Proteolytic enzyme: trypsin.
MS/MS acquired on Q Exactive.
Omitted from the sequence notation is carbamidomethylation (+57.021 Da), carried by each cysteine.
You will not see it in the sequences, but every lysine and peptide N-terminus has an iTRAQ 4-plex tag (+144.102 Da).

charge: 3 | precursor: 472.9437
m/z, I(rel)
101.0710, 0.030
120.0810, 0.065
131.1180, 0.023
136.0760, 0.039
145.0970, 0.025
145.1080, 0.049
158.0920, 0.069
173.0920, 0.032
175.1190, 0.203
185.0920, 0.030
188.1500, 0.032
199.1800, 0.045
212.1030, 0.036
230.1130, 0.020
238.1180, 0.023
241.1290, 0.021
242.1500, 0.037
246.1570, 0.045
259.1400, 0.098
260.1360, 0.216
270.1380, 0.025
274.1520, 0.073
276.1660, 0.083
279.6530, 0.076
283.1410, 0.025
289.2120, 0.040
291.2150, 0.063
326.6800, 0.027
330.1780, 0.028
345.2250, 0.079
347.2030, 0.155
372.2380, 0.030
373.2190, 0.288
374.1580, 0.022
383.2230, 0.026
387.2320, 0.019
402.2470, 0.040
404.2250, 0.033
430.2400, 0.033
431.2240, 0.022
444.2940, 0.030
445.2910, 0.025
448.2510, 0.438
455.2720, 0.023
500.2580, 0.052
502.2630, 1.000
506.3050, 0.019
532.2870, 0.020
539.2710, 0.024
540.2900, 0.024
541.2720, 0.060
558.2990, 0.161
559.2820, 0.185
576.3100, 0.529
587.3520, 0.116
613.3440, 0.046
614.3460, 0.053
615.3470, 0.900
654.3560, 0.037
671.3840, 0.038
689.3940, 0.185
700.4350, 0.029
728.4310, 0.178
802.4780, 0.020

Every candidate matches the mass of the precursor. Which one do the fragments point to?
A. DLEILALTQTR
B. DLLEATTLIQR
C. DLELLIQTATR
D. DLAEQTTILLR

C - DLELLIQTATR. Totals of matched b and y ions: 10 for A, 5 for B, 12 for C and 3 for D.

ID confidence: very high, 99%
Annotation:
ion	m/z
imm. Q	101.0710
int. TA-CO	145.0970
tag ion	145.1080
y1-NH3	158.0920
int. TA	173.0920
y1	175.1190
int. QT-H2O	212.1030
int. QT	230.1130
int. IQ	242.1500
y2-NH3	259.1400
b1	260.1360
y2	276.1660
y5-H2O 2+	279.6530
y3-NH3	330.1780
a2	345.2250
y3	347.2030
b2	373.2190
y4-H2O	430.2400
y4-NH3	431.2240
y4	448.2510
b3	502.2630
y5-H2O	558.2990
y5-NH3	559.2820
y5	576.3100
a4	587.3520
b4	615.3470
y6-H2O	671.3840
y6	689.3940
a5	700.4350
b5	728.4310
y7	802.4780